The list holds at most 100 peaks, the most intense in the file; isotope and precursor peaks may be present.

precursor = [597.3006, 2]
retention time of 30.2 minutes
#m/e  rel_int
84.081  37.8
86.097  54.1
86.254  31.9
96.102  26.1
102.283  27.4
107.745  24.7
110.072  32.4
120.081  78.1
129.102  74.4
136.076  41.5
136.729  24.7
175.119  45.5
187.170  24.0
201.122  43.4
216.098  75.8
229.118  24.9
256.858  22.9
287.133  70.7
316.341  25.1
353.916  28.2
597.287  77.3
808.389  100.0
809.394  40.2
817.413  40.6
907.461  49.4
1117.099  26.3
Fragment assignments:
175.119 → y1 +R
808.389 → y7
907.461 → y8 +V
216.098 → b2 +TN
287.133 → b3 +A
120.081 → Imm-F
809.394 → y7 13C
Peptide call: TNAVGVNEFSR (confidence 90%)
PTMs: none; Calculated mass: 1192.5836 Da; Mass error: +2.5 ppm; Intensity explained: 40%; Bonds covered: 4 of 10; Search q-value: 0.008; Protein match: Protein CFT1 (ASPBRDRAFT_567132, A0A1L9UIQ7); Residues the ladder does not order: T1-N2, G5-S10

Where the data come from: The specimen is from Aspergillus brasiliensis CBS 101740. Experimental condition: strain: CBS 101740; material: conidia; treatment: untreated control; dose: 0 J/cm2. Proteins were proteolysed with trypsin. Instrument: Q Exactive HF.